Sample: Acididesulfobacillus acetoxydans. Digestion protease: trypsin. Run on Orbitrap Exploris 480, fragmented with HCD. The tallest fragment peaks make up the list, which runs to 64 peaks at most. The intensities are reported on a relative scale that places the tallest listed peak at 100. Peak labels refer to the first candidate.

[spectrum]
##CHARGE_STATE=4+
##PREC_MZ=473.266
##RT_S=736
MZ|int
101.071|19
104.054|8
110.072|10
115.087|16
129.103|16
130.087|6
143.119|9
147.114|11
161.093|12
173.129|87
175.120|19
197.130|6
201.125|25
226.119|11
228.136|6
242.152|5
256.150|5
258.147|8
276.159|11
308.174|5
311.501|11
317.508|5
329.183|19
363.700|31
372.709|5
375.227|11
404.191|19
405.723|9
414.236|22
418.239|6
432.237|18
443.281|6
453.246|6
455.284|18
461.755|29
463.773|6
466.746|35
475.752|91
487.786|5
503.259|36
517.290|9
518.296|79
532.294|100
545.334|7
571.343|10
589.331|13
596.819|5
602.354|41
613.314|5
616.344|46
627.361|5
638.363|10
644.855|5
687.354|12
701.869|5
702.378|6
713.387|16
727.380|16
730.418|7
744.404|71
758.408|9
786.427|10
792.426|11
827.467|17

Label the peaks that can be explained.
532.294: b9++
475.752: b8++
602.354: y6
466.746: b8-H2O++
414.236: y8++
101.071: immonium Q
329.183: internal QSL
432.237: b7++
827.467: y8
713.387: y7-NH3
129.103: y1-H2O
375.227: y3
147.114: y1
276.159: y2
110.072: immonium H
405.723: y8-NH3++
758.408: b14++
258.147: y2-H2O
730.418: y7
545.334: y5
453.246: internal PQGGI
130.087: y1-NH3
228.136: internal GGI
317.508: b8+++
701.869: b13++
644.855: b11++

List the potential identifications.
RHTRPSQSLPQGGIVEK - confident

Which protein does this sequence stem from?
Large ribosomal subunit protein uL24 (rplX, A0A8S0WEI2), residues 50 to 66.